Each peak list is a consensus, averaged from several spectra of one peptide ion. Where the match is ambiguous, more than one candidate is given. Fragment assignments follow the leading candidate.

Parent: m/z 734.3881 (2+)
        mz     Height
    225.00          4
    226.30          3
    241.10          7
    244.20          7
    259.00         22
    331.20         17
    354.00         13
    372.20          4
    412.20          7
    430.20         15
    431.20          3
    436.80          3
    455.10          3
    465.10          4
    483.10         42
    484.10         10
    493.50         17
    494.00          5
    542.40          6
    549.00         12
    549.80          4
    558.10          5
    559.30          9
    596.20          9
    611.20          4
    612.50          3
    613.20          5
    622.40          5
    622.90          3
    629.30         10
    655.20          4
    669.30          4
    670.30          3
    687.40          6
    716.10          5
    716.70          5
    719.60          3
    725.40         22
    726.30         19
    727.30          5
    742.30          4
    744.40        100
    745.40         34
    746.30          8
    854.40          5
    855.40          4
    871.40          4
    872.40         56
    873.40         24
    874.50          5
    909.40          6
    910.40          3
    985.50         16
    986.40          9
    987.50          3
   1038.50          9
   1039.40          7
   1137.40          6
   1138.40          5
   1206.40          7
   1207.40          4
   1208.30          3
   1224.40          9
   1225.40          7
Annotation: y7 744.40, y8 872.40, b4 483.10, y7 M+1 745.40, y8 M+1 873.40, parent-H2O++ 725.40, y3 331.20, y9++ 493.50, y9 985.50, y4 430.20, b3 354.00, y10-H2O++ 549.00, b4 M+1 484.10, b11 1224.40, b9 1038.50, b5 596.20, y9 M+1 986.40, y5 559.30, y4-H2O 412.20, y2 244.20, b11-H2O 1206.40, b11 M+1 1225.40, b9 M+1 1039.40, b10 1137.40, y6 687.40, b8 909.40, y8-H2O 854.40, y11++ 622.40, b10 M+1 1138.40, b2 225.00, b4-H2O 465.10, y6-H2O 669.30, b8 M+1 910.40, y8++ 436.80, y4 M+1 431.20
Best hit: Q(-17.03)IEELKGQEVSPK
Match probability: 0.99
Modified residues: cyclisation to pyroglutamate on Q1 | Monoisotopic mass: 1466.7617 Da | Intensity explained: 76% | Source protein: Ubiquitin carboxyl-terminal hydrolase isozyme L1 (Uchl1, Q00981)

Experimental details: Origin (species): Rattus norvegicus. Tandem mass spectra were obtained by CID. Expect fragment mass errors of up to 0.5 m/z.